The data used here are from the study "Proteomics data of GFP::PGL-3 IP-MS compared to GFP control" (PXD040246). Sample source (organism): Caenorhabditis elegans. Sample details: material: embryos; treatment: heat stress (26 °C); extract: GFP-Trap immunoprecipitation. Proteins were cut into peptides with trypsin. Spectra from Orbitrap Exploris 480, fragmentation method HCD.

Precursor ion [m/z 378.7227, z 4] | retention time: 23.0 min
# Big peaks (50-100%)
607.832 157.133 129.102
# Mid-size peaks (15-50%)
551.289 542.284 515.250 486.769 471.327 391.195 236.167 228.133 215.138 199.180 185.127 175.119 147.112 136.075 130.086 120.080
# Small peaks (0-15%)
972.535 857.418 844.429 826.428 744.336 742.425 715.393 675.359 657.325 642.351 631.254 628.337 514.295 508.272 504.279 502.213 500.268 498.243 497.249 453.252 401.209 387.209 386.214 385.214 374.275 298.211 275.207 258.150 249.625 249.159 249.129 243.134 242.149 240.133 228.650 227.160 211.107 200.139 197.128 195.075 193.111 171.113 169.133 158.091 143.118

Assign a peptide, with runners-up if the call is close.
LAIIEKEEDPVKK
Estimated probability: 99%
Alternatives: -

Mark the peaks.
129.102: y(1)-H2O, 130.086: y(1)-NH3, 147.112: y(1), 157.133: a(2), 169.133: internal-PV-CO, 185.127: b(2), 197.128: internal-PV, 215.138: internal-IE-CO, 236.167: y(4)++, 243.134: internal-IE, 275.207: y(2), 298.211: b(3), 374.275: y(3), 471.327: y(4), 486.769: y(8)++, 500.268: internal-IEKE, 502.213: internal-KEED, 542.284: y(9)-H2O++, 551.289: y(9)++, 607.832: y(10)++, 715.393: y(6), 826.428: y(7)-H2O, 844.429: y(7), 972.535: y(8)

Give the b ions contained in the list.
b2 and b3.